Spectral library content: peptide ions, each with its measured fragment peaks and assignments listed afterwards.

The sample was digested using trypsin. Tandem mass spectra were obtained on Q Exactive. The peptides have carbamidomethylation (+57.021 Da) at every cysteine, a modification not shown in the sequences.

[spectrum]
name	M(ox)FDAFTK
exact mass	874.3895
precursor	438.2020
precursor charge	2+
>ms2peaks
156.080 = 2%
156.102 = 5%
158.096 = 5%
169.133 = 5%
175.086 = 17%
184.076 = 11%
185.128 = 3%
186.090 = 5%
186.123 = 3%
187.071 = 3%
201.123 = 100%
203.117 = 34%
204.134 = 14%
212.138 = 3%
217.136 = 11%
229.098 = 3%
229.118 = 12%
230.150 = 20% "y2-18"
231.112 = 6% "b2-64"
245.131 = 6%
248.160 = 63% "y2"
249.123 = 7%
255.076 = 16%
263.102 = 6%
267.116 = 44% "a2"
273.086 = 18%
274.156 = 4%
275.171 = 17%
295.111 = 11% "b2"
301.081 = 5%
316.129 = 6%
318.144 = 4%
320.160 = 5% "int. AFT"
326.114 = 5%
327.100 = 4%
334.140 = 24% "int. FDA"
344.124 = 19%
346.141 = 20% "b3-64"
362.137 = 4%
369.674 = 4%
377.218 = 4% "y3-18"
386.202 = 6%
395.229 = 23% "y3"
396.227 = 4%
404.215 = 7%
406.203 = 51% "prec-64(2+)"
410.137 = 7% "b3"
417.177 = 30% "b4-64"
448.254 = 4% "y4-18"
463.194 = 12%
464.142 = 4%
466.267 = 39% "y4"
491.193 = 11%
535.256 = 15%
536.252 = 16%
564.246 = 19% "b5-64"
574.236 = 5%
581.294 = 43% "y5"
648.338 = 31%
665.291 = 5% "b6-64"
720.338 = 5%
728.363 = 12% "y6"
738.345 = 23%
747.682 = 4%
How sure: secure, 99%

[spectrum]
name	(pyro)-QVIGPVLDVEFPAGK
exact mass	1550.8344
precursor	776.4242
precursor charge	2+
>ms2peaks
155.081 = 15% "int. GP"
157.133 = 9%
169.133 = 56% "int. PV-28"
197.128 = 18% "int. PV"
204.134 = 11% "y2"
226.154 = 20%
254.150 = 23% "int. GPV"
324.191 = 17% "b3"
328.185 = 11% "int. VLD"
339.238 = 42%
372.223 = 100% "y4"
381.212 = 17% "b4"
448.826 = 12%
519.291 = 22% "y5"
747.071 = 19%
747.397 = 16% "y7"
862.428 = 60% "y8"
975.513 = 40% "y9"
How sure: secure, 99%

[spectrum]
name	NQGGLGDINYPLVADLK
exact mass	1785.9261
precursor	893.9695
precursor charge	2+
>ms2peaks
187.107 = 52%
201.085 = 5%
202.727 = 4%
209.054 = 16%
211.144 = 7% "int. PL"
226.081 = 37% "b2-17"
228.135 = 8% "int. IN"
243.108 = 50% "b2"
253.092 = 5%
260.196 = 33% "y2"
271.102 = 8%
283.103 = 9% "b3-17"
300.129 = 10% "b3"
310.210 = 7% "int. PLV"
311.170 = 20%
322.114 = 7%
323.097 = 7%
340.124 = 24% "b4-17"
357.150 = 31% "b4"
375.221 = 12% "y3"
381.247 = 6% "int. PLVA"
400.181 = 7% "int. GDIN"
408.187 = 6%
446.260 = 46% "y4"
453.207 = 6% "b5-17"
496.275 = 27% "int. PLVAD"
510.229 = 6% "b6-17"
511.213 = 6%
545.327 = 22% "y5"
755.464 = 100% "y7"
918.521 = 19% "y8"
1032.574 = 30% "y9"
1145.663 = 9% "y10"
1260.680 = 8% "y11"
1317.690 = 40% "y12"
1318.715 = 11%
1430.823 = 7%
1544.816 = 18% "y15"
How sure: secure, 99%